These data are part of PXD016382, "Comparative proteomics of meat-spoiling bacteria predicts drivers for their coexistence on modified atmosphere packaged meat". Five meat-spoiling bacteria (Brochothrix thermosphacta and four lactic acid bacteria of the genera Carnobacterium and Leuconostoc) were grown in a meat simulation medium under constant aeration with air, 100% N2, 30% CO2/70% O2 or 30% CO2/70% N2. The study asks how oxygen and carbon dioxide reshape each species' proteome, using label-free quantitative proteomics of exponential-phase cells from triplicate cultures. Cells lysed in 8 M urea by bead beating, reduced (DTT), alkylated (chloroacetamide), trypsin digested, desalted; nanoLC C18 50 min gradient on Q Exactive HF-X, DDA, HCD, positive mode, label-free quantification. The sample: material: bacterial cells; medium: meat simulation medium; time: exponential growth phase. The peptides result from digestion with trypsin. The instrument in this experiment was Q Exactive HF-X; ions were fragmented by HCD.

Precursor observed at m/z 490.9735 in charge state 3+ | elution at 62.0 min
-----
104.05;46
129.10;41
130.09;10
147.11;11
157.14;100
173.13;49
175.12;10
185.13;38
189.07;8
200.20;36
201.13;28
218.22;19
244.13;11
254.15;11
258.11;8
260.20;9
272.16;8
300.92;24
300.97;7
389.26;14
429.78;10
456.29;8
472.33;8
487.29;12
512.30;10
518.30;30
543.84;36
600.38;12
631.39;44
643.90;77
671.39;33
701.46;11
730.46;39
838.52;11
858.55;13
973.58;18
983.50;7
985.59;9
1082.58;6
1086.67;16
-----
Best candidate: ALSILDKVIETIR
Match probability: 99%
Modified residues: none; Chemical formula: C66H119N17O20; Calculated mass: 1469.8817 Da; Precursor mass error: +11.5 ppm; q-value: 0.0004; Species: Carnobacterium divergens
What each peak is: 157.14 a2; 173.13 int(LS-CO); 175.12 y1; 185.13 b2; 201.13 int(LS); 244.13 int(DK); 254.15 b3-H2O; 272.16 b3; 389.26 y3; 429.78 y7^2; 456.29 int(LDKV); 487.29 y8^2; 518.30 y4; 543.84 y9^2; 600.38 y10^2; 631.39 y5; 643.90 y11^2; 730.46 y6; 858.55 y7; 973.58 y8; 1086.67 y9